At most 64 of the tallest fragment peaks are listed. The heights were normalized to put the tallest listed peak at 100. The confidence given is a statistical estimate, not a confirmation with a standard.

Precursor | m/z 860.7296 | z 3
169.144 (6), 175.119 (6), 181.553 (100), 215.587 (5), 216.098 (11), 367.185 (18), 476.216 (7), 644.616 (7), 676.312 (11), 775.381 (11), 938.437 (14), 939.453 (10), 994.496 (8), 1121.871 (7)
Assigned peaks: y1 +R 175.12, y5 676.31, y6 +V 775.38, y7 +Y 938.44, b2 +SQ 216.10, b4 +M(+15.99)I 476.22, b8 994.50
Sequences that fit:
- SQM(+15.99)IYEIIDNSQGFYVC(+57.02)P(+15.99)VER (prob. 40%)

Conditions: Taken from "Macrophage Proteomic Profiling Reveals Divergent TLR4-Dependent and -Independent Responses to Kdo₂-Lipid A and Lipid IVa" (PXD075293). Source organism: Mus musculus. Recorded for this sample: strain: immortalized bone-marrow-derived macrophages (iBMDM); material: cells; genotype: AOAH knockout; treatment: Pam3CSK4 priming then transfected Kdo2-lipid A (double stimulation); time: 6 h priming then 24 h transfection. Peptides were produced with trypsin as the protease. The measurements used LTQ Orbitrap Elite as the mass spectrometer and HCD for fragmentation.